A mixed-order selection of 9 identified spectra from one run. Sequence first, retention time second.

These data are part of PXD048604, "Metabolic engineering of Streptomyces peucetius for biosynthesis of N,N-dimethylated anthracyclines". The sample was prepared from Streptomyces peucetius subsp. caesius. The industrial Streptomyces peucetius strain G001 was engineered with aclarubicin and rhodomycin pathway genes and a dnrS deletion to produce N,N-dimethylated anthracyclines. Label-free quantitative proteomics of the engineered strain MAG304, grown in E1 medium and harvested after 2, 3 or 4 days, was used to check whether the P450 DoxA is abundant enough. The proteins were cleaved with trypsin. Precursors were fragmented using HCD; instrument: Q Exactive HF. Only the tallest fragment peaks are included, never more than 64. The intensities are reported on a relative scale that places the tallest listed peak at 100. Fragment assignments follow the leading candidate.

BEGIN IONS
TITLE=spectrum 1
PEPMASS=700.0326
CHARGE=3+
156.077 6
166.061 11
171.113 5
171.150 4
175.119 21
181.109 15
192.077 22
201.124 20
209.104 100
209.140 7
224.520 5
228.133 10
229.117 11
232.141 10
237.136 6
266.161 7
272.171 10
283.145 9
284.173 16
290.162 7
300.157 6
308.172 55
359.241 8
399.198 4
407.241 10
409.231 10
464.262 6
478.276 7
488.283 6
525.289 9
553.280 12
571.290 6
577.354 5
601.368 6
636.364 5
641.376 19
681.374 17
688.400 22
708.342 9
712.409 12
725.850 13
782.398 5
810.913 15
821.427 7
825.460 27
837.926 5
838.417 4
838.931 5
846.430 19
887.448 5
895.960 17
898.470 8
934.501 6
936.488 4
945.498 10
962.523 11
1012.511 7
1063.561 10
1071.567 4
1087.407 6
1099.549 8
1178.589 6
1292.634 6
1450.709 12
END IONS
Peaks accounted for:
m/z 175.119: y1 +R
m/z 359.241: y3 +LA
m/z 488.283: y4 +E
m/z 601.368: y5 +I
m/z 688.400: y6 +S
m/z 825.460: y7 +H
m/z 962.523: y8 +H
m/z 1063.561: y9 +T
m/z 1178.589: y10 +D
m/z 1292.634: y11 +N
m/z 1450.709: y13 +GT
m/z 725.850: y13²⁺
m/z 782.398: y14²⁺ +I
m/z 810.913: y15²⁺ +G
m/z 846.430: y16²⁺ +A
m/z 895.960: y17²⁺ +V
m/z 945.498: y18²⁺ +V
m/z 209.104: b2 +AH
m/z 308.172: b3 +V
m/z 407.241: b4 +V
m/z 478.276: b5 +A
m/z 837.926: y16-NH3²⁺
m/z 887.448: y17-NH3²⁺
m/z 936.488: y18-H2O²⁺
m/z 290.162: b3-H2O
m/z 181.109: a2
m/z 171.113: VA internal
m/z 201.124: SI internal
m/z 209.140: HV-CO internal
m/z 228.133: VAG internal
m/z 237.136: HV internal
Suggested sequence: AHVVAGIGTNDTHHSIELAR
Probability correct: 99%
Retention time: 30.7 min

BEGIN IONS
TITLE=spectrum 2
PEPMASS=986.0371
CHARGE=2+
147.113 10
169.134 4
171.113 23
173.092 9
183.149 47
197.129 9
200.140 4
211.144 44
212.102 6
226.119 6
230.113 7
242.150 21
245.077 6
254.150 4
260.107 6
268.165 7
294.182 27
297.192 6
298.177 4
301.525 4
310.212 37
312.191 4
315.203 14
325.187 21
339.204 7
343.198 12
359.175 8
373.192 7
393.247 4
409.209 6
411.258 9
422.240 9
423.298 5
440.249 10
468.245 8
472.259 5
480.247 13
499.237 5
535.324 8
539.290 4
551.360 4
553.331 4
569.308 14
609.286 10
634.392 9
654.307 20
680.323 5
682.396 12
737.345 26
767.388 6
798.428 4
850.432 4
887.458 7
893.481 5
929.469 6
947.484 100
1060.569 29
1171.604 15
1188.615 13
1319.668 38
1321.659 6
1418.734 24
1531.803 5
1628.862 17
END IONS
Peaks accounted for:
m/z 147.113: y1 +K
m/z 294.182: y2 +F
m/z 409.209: y3 +D
m/z 480.247: y4 +A
m/z 609.286: y5 +E
m/z 680.323: y6 +A
m/z 737.345: y7 +G
m/z 850.432: y8 +I
m/z 947.484: y9 +P
m/z 1060.569: y10 +L
m/z 1188.615: y11 +Q
m/z 1319.668: y12 +M
m/z 1418.734: y13 +V
m/z 1531.803: y14 +I
m/z 1628.862: y15 +P
m/z 171.113: b2 +LG
m/z 242.150: b3 +A
m/z 343.198: b4 +T
m/z 440.249: b5 +P
m/z 553.331: b6 +I
m/z 929.469: y9-H2O
m/z 1171.604: y11-NH3
m/z 325.187: b4-H2O
m/z 422.240: b5-H2O
m/z 535.324: b6-H2O
m/z 634.392: b7-H2O
m/z 893.481: b9-H2O
m/z 315.203: a4
m/z 173.092: AT internal
m/z 183.149: PI-CO internal
m/z 211.144: PI internal
m/z 212.102: GAT-H2O internal
m/z 230.113: GAT internal
m/z 260.107: MQ internal
m/z 268.165: PIG internal
m/z 310.212: PIV internal
m/z 312.191: TPI internal
m/z 339.204: QLP internal
m/z 359.175: VMQ internal
m/z 373.192: MQL internal
m/z 411.258: TPIV internal
m/z 468.245: PIGAE internal
m/z 472.259: IVMQ internal
m/z 569.308: PIVMQ internal
m/z 682.396: PIVMQL internal
Suggested sequence: LGATPIVMQLPIGAEADFK
Probability correct: 99%
Retention time: 64.9 min

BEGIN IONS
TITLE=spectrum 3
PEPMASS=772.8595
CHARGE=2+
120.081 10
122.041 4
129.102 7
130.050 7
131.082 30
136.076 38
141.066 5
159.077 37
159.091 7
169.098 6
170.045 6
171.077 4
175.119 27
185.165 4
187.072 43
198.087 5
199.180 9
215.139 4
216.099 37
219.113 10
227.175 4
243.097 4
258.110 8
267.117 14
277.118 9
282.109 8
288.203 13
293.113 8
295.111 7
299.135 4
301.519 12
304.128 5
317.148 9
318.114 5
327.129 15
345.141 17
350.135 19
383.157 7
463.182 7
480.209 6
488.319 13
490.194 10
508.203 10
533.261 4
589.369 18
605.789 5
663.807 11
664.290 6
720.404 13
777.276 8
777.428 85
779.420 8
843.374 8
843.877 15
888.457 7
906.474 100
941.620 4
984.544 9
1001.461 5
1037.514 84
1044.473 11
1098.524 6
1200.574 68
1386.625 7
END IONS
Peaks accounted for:
m/z 175.119: y1 +R
m/z 288.203: y2 +I
m/z 488.319: y4 +SI
m/z 589.369: y5 +T
m/z 720.404: y6 +M
m/z 777.428: y7 +G
m/z 906.474: y8 +E
m/z 1037.514: y9 +M
m/z 1200.574: y10 +Y
m/z 159.077: b2 +SA
m/z 216.099: b3 +G
m/z 345.141: b4 +E
m/z 508.203: b5 +Y
m/z 888.457: y8-H2O
m/z 141.066: b2-H2O
m/z 198.087: b3-H2O
m/z 327.129: b4-H2O
m/z 490.194: b5-H2O
m/z 131.082: a2
m/z 317.148: a4
m/z 480.209: a5
m/z 187.072: GE internal
m/z 199.180: II-CO internal
m/z 227.175: II internal
m/z 258.110: AGE internal
m/z 267.117: YM-CO internal
m/z 293.113: EY internal
m/z 295.111: YM internal
m/z 318.114: MEG internal
m/z 350.135: GEY internal
m/z 136.076: immonium Y
Suggested sequence: SAGEYMEGMTSIIR
Probability correct: 99%
Retention time: 51.5 min

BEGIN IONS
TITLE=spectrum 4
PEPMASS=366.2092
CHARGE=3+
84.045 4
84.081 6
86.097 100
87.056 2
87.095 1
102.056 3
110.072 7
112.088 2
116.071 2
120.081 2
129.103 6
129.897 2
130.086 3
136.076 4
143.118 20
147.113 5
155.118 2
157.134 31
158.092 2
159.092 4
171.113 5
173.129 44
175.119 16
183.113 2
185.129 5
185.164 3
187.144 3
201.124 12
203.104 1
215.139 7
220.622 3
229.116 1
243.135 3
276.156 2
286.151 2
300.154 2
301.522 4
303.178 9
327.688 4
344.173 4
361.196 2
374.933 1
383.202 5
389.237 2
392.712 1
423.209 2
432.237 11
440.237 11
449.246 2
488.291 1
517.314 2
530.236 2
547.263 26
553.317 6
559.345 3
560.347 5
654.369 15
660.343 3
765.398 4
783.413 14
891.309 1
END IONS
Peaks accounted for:
m/z 175.119: y1 +R
m/z 303.178: y2 +Q
m/z 440.237: y3 +H
m/z 220.622: y3²⁺
m/z 553.317: y4 +L
m/z 654.369: y5 +T
m/z 327.688: y5²⁺
m/z 783.413: y6 +E
m/z 201.124: b2 +LS
m/z 158.092: y1-NH3
m/z 286.151: y2-NH3
m/z 423.209: y3-NH3
m/z 765.398: y6-H2O
m/z 383.202: y6-H2O²⁺
m/z 183.113: b2-H2O
m/z 173.129: a2
m/z 187.144: TL-CO internal
m/z 215.139: TL internal
m/z 243.135: LE internal
m/z 84.045: immonium E-H2O
m/z 86.097: immonium L/I
m/z 102.056: immonium E
m/z 110.072: immonium H
m/z 112.088: immonium R-NH3
Suggested sequence: LSLETLHQR
Probability correct: 99%
Retention time: 32.1 min

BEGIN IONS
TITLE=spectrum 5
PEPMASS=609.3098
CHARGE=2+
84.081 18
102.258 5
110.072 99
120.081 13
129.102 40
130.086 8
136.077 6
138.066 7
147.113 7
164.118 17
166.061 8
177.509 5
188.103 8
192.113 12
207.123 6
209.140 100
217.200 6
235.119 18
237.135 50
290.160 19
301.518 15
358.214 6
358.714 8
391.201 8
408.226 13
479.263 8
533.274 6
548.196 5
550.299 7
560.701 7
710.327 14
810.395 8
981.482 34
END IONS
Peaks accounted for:
m/z 147.113: y1 +K
m/z 408.226: y3 +NF
m/z 479.263: y4 +A
m/z 550.299: y5 +A
m/z 710.327: y6 +C[+57.0215]
m/z 981.482: y9 +ATV
m/z 237.135: b2 +HV
m/z 810.395: b8
m/z 129.102: y1-H2O
m/z 130.086: y1-NH3
m/z 533.274: y5-NH3
m/z 290.160: b3-H2O
m/z 209.140: a2
m/z 84.081: immonium K-NH3
m/z 110.072: immonium H
m/z 120.081: immonium F
Suggested sequence: HVATVC[+57.0215]AANFK
Probability correct: 99%
Retention time: 26.8 min

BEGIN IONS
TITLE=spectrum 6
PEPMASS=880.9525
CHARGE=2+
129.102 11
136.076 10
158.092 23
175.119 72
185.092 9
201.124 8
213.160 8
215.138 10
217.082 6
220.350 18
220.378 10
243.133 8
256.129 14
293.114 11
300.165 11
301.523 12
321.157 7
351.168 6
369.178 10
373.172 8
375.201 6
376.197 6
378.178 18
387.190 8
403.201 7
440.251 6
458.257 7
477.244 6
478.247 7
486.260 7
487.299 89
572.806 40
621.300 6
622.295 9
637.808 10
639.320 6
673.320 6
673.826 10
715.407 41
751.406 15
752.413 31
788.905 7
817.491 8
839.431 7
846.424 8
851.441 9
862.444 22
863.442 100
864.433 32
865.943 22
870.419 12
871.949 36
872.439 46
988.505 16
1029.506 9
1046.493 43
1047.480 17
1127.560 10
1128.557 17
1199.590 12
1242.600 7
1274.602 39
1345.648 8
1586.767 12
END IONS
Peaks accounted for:
m/z 175.119: y1 +R
m/z 487.299: y5
m/z 715.407: y7 +LD
m/z 988.505: y10 +GTD
m/z 572.806: y11²⁺ +R
m/z 788.905: y15²⁺
m/z 185.092: b2 +SP
m/z 256.129: b3 +A
m/z 403.201: b4 +F
m/z 1046.493: b10
m/z 1274.602: b12 +LD
m/z 637.808: b12²⁺
m/z 1345.648: b13 +A
m/z 673.320: b13²⁺
m/z 1586.767: b16 +VAA
m/z 158.092: y1-NH3
m/z 300.165: y3-NH3
m/z 1242.600: y12-NH3
m/z 375.201: a4
m/z 871.949: precursor-H2O²⁺
m/z 872.439: precursor-NH3²⁺
m/z 217.082: TD internal
m/z 387.190: GTDL internal
m/z 673.826: b13²⁺ iso1
Suggested sequence: SPAFVDRGTDLDAVAAR
Probability correct: 99%
Retention time: 38.9 min

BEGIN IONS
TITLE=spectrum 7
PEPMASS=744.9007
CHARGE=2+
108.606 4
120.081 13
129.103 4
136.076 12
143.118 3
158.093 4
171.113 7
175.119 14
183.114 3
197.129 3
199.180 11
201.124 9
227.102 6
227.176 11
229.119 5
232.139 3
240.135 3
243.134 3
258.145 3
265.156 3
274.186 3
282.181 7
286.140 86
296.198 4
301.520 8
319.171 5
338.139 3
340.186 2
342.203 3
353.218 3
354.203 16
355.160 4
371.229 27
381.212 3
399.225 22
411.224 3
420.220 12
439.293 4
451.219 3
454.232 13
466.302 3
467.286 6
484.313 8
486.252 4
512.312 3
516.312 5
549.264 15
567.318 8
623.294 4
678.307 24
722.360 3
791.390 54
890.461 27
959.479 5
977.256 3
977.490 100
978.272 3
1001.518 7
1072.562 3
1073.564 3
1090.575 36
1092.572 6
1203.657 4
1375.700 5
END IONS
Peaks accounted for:
m/z 175.119: y1 +R
m/z 232.139: y2 +G
m/z 319.171: y3 +S
m/z 420.220: y4 +T
m/z 549.264: y5 +E
m/z 678.307: y6 +E
m/z 791.390: y7 +L
m/z 890.461: y8 +V
m/z 977.490: y9 +S
m/z 1090.575: y10 +L
m/z 1203.657: y11 +L
m/z 1375.700: y13 +GD
m/z 171.113: b2 +LG
m/z 286.140: b3 +D
m/z 399.225: b4 +L
m/z 512.312: b5 +L
m/z 158.093: y1-NH3
m/z 959.479: y9-H2O
m/z 1072.562: y10-H2O
m/z 381.212: b4-H2O
m/z 143.118: a2
m/z 258.145: a3
m/z 371.229: a4
m/z 484.313: a5
m/z 183.114: LS-H2O internal
m/z 199.180: LL-CO internal
m/z 201.124: LS internal
m/z 227.176: LL internal
m/z 229.119: DL internal
m/z 243.134: LE internal
m/z 342.203: DLL internal
m/z 1073.564: y10-H2O iso1
Suggested sequence: LGDLLSVLEETSGR
Probability correct: 99%
Retention time: 64.7 min

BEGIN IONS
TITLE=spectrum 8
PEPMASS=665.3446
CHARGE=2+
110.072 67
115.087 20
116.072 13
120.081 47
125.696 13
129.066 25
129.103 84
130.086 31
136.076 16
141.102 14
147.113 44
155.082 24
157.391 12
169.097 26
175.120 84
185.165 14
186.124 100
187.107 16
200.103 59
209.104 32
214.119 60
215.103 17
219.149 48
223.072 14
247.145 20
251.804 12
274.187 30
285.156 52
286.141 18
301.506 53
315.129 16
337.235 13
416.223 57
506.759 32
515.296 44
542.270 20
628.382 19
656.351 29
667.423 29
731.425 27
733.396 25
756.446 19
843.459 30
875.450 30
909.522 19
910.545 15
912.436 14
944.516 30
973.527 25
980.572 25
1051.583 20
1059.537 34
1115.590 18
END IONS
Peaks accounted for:
m/z 175.120: y1 +R
m/z 416.223: y4 +GPS
m/z 515.296: y5 +V
m/z 628.382: y6 +I
m/z 756.446: y7 +Q
m/z 843.459: y8 +S
m/z 944.516: y9 +T
m/z 1059.537: y10 +D
m/z 129.066: b2 +AG
m/z 200.103: b3 +A
m/z 315.129: GAAD internal
Suggested sequence: AGAADTSQIVGPSR
Probability correct: 99%
Retention time: 25.8 min

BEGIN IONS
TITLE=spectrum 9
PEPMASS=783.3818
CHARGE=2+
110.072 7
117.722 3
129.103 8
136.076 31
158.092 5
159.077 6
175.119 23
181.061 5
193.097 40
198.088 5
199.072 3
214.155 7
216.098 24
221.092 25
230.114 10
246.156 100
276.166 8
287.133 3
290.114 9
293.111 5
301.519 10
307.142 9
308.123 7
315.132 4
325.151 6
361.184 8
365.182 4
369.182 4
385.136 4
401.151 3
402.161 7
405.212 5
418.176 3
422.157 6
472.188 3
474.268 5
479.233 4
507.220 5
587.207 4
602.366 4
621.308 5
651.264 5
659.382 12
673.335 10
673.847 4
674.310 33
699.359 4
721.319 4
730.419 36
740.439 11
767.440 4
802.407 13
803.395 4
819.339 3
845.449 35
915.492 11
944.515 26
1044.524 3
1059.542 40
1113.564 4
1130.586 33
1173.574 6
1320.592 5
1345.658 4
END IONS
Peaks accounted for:
m/z 175.119: y1 +R
m/z 276.166: y2 +T
m/z 405.212: y3 +E
m/z 674.310: y6 +PGD
m/z 802.407: y7 +K
m/z 915.492: y8 +L
m/z 1044.524: y9 +E
m/z 1173.574: y10 +E
m/z 159.077: b2 +SA
m/z 230.114: b3 +A
m/z 651.264: b6 +YEE
m/z 158.092: y1-NH3
m/z 422.157: YEE internal
m/z 136.076: immonium Y
Suggested sequence: SAAYEELKPGDETR
Probability correct: 90%
Retention time: 27.0 min